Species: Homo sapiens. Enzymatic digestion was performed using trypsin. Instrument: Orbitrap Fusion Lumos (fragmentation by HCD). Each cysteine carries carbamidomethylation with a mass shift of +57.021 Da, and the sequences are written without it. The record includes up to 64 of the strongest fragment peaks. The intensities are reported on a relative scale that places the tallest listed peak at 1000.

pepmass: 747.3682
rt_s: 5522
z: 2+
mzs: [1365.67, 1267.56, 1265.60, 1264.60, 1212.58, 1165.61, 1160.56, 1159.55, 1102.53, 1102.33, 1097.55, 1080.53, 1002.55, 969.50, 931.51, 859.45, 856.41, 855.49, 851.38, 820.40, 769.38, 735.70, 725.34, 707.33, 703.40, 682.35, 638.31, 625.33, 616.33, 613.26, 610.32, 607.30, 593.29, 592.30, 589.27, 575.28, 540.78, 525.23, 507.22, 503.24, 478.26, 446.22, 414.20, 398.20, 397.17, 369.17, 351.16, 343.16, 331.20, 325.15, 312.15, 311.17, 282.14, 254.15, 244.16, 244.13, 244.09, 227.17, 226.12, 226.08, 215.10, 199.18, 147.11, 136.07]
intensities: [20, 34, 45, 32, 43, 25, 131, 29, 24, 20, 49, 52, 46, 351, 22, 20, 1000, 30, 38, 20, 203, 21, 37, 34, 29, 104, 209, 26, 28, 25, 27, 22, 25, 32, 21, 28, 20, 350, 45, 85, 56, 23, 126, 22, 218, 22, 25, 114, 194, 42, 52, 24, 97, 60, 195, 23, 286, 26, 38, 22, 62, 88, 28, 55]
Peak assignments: y1 +K 147.11, y2 +P 244.16, y3 +S 331.20, y4 +F 478.26, y5 +F 625.33, y6 +G 682.35, y7 +S 769.38, y8 +S 856.41, y9 +I 969.50, y10 +Q 1097.55, y11 +D 1212.58, b3 +(-17.03)-QAV 282.14, b4 +D 397.17, b5 +Q 525.23, b6 +I 638.31, b7 +S 725.34, y10-17 1080.53, y13-17 1365.67, b5-18 507.22, b7-18 707.33, b9-18 851.38, a3 254.15, a4 369.17, a6 610.32, internal VD 215.10, internal DQ 244.09, internal VDQ 343.16, internal AVDQ 414.20
Suggested sequence: (-17.03)-QAVDQISSGFFSPK
Match confidence: almost certain
PTMs: cyclisation to pyroglutamate on the N-terminus | Calculated monoisotopic mass: 1492.7198 Da | Share of listed intensity explained: 76% | Bonds covered: 11 of 13 | Neutral mass: 1492.722 Da | Residues the ladder does not order: Q1-V3